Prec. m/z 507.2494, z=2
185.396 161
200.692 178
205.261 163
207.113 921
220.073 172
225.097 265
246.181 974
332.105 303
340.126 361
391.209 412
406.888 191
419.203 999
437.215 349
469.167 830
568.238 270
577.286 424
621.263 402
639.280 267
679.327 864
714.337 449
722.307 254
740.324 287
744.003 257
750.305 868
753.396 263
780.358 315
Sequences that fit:
1. EGIHSDEVK (99%)
Formula: C42H68N12O17 | Theoretical neutral mass: 1012.4825 Da | Cleavages seen: 4 of 8 | Species: Leishmania mexicana | Neutral mass: 1012.484 Da | Order not shown by the fragments: E1-I3, S5-D6, V8-K9
Assignments: int HS = 225.097, y2 = 246.181, int HSD = 340.126, b4-H2O = 419.203, b4 = 437.215, int HSDE = 469.167, y5 = 577.286, b6-H2O = 621.263, b6 = 639.280, y6 = 714.337, b7-H2O = 750.305

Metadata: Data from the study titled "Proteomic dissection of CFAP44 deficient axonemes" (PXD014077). Taxon: Leishmania mexicana MHOM/GT/2001/U1103. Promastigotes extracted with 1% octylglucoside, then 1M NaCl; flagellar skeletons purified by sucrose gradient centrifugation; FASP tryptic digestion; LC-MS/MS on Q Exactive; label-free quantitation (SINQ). Sample details: strain: MHOM/GT/2001/U1103 Cas9 T7; material: flagellar skeletons (axonemes) of promastigotes; genotype: parental (Cas9 T7); extract: detergent- and salt-insoluble flagellar skeleton fraction. The peptides come from proteins digested with trypsin. MS instrument: Q Exactive | fragmentation: HCD.